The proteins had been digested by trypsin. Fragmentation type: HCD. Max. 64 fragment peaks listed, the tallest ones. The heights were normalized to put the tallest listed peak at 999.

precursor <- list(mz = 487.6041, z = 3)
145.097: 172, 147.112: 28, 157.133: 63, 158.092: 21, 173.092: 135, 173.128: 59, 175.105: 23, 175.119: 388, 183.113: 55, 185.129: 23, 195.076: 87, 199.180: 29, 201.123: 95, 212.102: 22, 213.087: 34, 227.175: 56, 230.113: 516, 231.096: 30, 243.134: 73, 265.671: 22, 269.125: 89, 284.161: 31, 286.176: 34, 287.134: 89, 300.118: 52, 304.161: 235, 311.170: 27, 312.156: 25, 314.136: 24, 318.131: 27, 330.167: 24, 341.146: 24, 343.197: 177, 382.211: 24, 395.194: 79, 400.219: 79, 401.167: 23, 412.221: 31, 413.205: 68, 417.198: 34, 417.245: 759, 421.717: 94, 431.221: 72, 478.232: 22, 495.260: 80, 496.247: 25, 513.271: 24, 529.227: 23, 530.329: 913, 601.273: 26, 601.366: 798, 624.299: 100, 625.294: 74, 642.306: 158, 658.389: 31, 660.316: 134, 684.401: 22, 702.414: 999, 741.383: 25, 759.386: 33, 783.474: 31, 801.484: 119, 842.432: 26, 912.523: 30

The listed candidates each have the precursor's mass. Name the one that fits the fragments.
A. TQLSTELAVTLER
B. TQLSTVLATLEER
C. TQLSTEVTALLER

Answer: C
Match counts for b and y ions: 7 for A, 4 for B and 12 for C.

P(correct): 0.99
Peak assignments: y1 175.12, y2 304.16, y3 417.25, y4 530.33, y4++ 265.67, y5 601.37, y6 702.41, y7 801.48, b2 230.11, b3 343.20, b6 660.32, b7 759.39, y1-NH3 158.09, y2-NH3 287.13, y3-NH3 400.22, y6-H2O 684.40, y7-H2O 783.47, y8-H2O 912.52, b2-H2O 212.10, b2-NH3 213.09, b4-H2O 412.22, b4-NH3 413.21, b5-H2O 513.27, b6-H2O 642.31, b7-H2O 741.38, b8-H2O 842.43, int TA-CO 145.10, int AL-CO 157.13, int TA 173.09, int LS-CO 173.13, int LS-H2O 183.11, int AL 185.13, int LL-CO 199.18, int LS 201.12, int LL 227.18, int TE 231.10, int LE 243.13, int TAL 286.18, int STE-H2O 300.12, int TEV-H2O 312.16, int STE 318.13, int TEV 330.17, int STEV 417.20